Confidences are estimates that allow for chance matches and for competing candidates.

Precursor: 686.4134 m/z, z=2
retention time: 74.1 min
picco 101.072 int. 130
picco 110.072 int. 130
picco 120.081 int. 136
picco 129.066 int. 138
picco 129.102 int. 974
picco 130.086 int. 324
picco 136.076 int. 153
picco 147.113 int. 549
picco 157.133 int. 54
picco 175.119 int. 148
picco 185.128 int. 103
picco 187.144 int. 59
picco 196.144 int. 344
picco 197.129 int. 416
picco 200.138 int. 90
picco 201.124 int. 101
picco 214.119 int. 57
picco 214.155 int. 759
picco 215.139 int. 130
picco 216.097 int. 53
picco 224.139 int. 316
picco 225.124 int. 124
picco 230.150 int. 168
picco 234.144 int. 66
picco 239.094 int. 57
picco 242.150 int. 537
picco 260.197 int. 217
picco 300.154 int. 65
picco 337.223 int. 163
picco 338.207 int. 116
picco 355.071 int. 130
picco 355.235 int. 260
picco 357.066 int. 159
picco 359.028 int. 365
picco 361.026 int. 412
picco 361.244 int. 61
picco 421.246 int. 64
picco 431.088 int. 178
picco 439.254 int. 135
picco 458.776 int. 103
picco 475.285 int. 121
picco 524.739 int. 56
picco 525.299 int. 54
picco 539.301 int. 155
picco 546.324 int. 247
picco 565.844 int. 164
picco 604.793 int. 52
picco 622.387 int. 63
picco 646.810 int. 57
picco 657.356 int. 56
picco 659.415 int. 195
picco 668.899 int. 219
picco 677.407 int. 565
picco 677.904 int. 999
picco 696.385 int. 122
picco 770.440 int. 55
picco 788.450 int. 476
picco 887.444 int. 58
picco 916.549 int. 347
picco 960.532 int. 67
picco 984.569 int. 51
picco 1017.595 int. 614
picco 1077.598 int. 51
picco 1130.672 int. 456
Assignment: QLLTKELANTIK (very high)
Share of listed intensity explained: 73%; Backbone bonds with an ion: 11 of 11; Species: Homo sapiens
Peak annotations:
- prec-NH3++, 677.904
- y1-H2O+, 129.102
- a2+, 214.155
- y9+, 1017.595
- prec-H2O++, 677.407
- y1+, 147.113
- b2+, 242.150
- y7+, 788.450
- y10+, 1130.672
- internal-LT-H2O, 197.129
- y8+, 916.549
- y1-NH3+, 130.086
- b2-H2O+, 224.139
- b3+, 355.235
- y5+, 546.324
- y2+, 260.197
- y6+, 659.415
- internal-TK, 230.150
- y10++, 565.844
- b3-H2O+, 337.223
- b4-NH3+, 439.254
- a1+, 101.072
- internal-LT, 215.139
- b2-NH3+, 225.124
- b6-NH3+, 696.385
- y4+, 475.285
- b3-NH3+, 338.207
- internal-LA, 185.128
- y8++, 458.776
- y11++, 622.387
- y3+, 361.244
- internal-LT-CO, 187.144
- y7-H2O+, 770.440
- internal-LA-CO, 157.133
- internal-NT, 216.097

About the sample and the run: Sample: Homo sapiens. Conditions of this sample: material: peripheral blood mononuclear cells; treatment: inflammatory stimulation plus dexamethasone; extract: cytoplasmic proteins. The sample was digested using trypsin. Fragmentation type: HCD.